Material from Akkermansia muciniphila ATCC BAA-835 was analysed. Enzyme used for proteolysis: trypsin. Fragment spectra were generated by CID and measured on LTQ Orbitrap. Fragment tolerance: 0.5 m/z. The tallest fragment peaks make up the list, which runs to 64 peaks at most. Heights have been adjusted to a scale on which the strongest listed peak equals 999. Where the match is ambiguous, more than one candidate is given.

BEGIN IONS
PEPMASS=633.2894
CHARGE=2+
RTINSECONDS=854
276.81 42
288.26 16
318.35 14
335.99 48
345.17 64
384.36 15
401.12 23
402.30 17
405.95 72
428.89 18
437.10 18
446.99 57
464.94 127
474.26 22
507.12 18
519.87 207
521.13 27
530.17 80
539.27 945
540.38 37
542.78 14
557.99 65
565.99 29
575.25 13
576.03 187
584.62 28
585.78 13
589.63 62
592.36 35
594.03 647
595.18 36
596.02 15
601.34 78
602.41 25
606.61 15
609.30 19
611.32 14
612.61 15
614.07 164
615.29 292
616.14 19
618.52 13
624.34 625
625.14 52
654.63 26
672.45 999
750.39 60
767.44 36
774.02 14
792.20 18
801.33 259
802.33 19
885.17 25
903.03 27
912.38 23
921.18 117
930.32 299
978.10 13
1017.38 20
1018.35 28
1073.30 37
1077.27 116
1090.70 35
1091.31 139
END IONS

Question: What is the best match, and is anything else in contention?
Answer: {"STM(ox)EEPTEGLR": 0.99}

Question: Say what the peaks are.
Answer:
  335.99 b3
  345.17 y3
  401.12 y7++
  446.99 b4-H2O
  464.94 b4
  474.26 y4
  530.17 y9-H2O++
  539.27 y9++
  576.03 b5-H2O
  589.63 y10++
  594.03 b5
  595.18 b5 M+1
  624.34 parent-H2O++
  672.45 y6
  792.20 b7
  801.33 y7
  802.33 y7 M+1
  912.38 y8-H2O
  921.18 b8
  930.32 y8
  1073.30 b10-H2O
  1077.27 y9
  1091.31 b10

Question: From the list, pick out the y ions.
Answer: y3, y4, y6, y7, y8, y9 and y10.

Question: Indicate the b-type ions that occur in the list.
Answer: b3, b4, b5, b7, b8 and b10.